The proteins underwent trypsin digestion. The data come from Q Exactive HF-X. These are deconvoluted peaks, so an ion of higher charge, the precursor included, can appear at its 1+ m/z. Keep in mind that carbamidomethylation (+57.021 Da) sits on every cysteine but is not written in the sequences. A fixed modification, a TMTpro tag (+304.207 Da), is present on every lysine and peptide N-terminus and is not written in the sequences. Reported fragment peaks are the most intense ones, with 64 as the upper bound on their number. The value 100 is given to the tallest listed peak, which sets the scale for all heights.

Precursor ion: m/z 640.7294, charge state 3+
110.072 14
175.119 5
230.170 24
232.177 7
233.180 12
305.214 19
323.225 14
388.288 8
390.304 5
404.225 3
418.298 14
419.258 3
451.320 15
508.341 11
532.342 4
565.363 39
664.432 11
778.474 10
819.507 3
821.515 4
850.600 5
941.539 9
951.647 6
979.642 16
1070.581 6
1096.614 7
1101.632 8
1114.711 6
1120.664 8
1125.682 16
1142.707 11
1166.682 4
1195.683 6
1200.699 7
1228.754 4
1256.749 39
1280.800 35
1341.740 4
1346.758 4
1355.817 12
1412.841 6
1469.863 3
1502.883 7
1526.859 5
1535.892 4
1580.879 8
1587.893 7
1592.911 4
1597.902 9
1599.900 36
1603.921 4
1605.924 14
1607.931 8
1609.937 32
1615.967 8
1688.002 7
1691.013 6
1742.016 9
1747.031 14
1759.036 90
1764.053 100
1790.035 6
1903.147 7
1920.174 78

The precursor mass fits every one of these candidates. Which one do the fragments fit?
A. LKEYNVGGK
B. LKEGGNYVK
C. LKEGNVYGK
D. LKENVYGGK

LKEYNVGGK (A).

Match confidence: 0.99
Peak assignments:
305.214 cleaved tag
390.304 a1
418.298 b1
451.320 y1
508.341 y2
565.363 y3
664.432 y4
778.474 y5
850.600 b2
941.539 y6
951.647 a3
979.642 b3
1070.581 y7
1114.711 a4
1125.682 b4-NH3
1142.707 b4
1228.754 a5
1256.749 b5
1355.817 b6
1412.841 b7
1469.863 b8
1502.883 y8
1920.174 prec